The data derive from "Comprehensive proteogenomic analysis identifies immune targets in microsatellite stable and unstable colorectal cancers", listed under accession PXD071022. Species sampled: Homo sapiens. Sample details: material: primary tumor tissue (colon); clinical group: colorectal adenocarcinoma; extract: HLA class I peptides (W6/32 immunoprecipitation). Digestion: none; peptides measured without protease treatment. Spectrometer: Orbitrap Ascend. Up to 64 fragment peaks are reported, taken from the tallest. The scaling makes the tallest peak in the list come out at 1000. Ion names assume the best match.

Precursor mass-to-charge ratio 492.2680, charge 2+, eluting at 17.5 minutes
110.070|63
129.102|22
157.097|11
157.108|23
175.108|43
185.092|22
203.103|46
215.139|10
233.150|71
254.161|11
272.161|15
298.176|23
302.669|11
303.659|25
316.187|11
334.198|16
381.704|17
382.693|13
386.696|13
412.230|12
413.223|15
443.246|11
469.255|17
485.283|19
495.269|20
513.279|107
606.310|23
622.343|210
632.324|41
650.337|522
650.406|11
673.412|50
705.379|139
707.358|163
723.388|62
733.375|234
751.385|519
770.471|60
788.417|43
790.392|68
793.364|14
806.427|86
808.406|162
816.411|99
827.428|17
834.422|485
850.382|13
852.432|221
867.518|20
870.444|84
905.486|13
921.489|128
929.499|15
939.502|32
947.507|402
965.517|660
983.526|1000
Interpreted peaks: 110.07 is immonium H; 215.14 is y2-H2O; 233.15 is y2; 254.16 is b2; 316.19 is y3-H2O; 334.20 is y3; 412.23 is b4; 485.28 is a5; 495.27 is b5-H2O; 513.28 is b5; 622.34 is a6; 632.32 is b6-H2O; 650.34 is b6; 723.39 is a7; 733.38 is b7-H2O; 751.39 is b7; 827.43 is y8; 834.42 is b8-H2O; 852.43 is b8; 983.53 is precursor
Putative peptide: RPASTHTTL
Posterior probability: 0.99
Lower-ranked matches: n/a
Molecular formula: C41H70N14O14; Monoisotopic mass: 982.5196 Da; Mass error: +1.9 ppm; Matched intensity: 58%; Bonds covered: 7 of 8; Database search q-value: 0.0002; Order taken from the database: A3-S4